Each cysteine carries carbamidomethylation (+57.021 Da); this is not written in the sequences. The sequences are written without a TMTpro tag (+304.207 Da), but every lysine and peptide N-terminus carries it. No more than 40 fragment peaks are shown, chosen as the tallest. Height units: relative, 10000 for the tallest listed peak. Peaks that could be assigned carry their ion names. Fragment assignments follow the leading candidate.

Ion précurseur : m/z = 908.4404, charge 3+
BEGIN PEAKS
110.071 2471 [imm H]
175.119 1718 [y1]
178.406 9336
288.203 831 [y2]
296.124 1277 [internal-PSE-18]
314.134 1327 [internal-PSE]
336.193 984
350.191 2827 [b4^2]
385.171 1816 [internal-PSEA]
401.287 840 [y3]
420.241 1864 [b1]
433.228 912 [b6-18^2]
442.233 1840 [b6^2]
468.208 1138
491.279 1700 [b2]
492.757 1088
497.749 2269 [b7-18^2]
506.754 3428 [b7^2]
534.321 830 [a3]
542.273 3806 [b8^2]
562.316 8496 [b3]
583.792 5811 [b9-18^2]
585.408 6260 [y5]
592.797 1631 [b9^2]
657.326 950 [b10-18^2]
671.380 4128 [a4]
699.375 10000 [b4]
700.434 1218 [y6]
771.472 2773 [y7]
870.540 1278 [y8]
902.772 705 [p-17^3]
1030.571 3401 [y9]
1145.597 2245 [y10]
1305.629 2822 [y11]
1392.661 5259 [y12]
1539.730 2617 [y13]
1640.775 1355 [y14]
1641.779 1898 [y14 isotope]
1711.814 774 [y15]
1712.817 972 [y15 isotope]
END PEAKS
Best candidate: DAAHPSEATFSCDCVADALILR
Confidence: 99%
Modified residues: only the fixed ones
Error: -0.8 ppm
Explained intensity: 88%
Source protein: Non-homologous end-joining factor 1 (NHEJ1, Q9H9Q4)
Neutral mass: 2722.299 Da
Order not fixed by the main ion series: P5-S6, A18-L19

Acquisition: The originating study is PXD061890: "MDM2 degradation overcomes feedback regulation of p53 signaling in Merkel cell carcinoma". The sample under study is from Homo sapiens. The proteins were cleaved with trypsin. The mass spectrometer used was Orbitrap Fusion Lumos, with HCD as the fragmentation method.